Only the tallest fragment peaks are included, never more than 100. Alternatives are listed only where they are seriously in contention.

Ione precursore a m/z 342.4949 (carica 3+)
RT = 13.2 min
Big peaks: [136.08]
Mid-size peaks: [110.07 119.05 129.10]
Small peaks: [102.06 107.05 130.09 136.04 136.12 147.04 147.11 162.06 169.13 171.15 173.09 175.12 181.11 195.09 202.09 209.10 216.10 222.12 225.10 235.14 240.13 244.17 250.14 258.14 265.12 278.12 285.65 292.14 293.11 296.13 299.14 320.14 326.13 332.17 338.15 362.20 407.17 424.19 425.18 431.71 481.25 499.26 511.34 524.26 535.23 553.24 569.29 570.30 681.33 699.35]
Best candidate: YYEAHSQK
Assignment confidence: 99%
Calculated mass: 1024.4614 Da
Precursor mass error: +1.4 ppm
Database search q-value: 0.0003
Observed mass: 1024.463 Da
Order taken from the database: S6-Q7
What each peak is: imm(E) = 102.06 | imm(H) = 110.07 | y1-H2O+ = 129.10 | y1-NH3+ = 130.09 | imm(Y) = 136.08 | y1+ = 147.11 | y3-NH3++ = 173.09 | int(AH-CO) = 181.11 | int(AH) = 209.10 | int(SQ) = 216.10 | int(HS) = 225.10 | y4++ = 250.14 | y2-NH3+ = 258.14 | int(YE-CO) = 265.12 | int(AHS-H2O) = 278.12 | y5++ = 285.65 | int(YE) = 293.11 | int(AHS) = 296.13 | a2+ = 299.14 | int(EAH-H2O) = 320.14 | int(EAH) = 338.15 | y3+ = 362.20 | int(AHSQ) = 424.19 | int(EAHS) = 425.18 | y7++ = 431.71 | y4-H2O+ = 481.25 | y4+ = 499.26 | y5+ = 570.30 | y6-H2O+ = 681.33 | y6+ = 699.35

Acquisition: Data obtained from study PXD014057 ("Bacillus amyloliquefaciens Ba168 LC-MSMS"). Sample organism: Bacillus amyloliquefaciens. Sample conditions: strain: Ba168 (CGMCC 6462); material: culture supernatant proteins; medium: inorganic nitrogen medium (glucose, ammonium sulfate); time: 72 h; extract: ammonium sulfate precipitate, tryptic digest. Proteins were digested with trypsin. Instrument of acquisition: Q Exactive.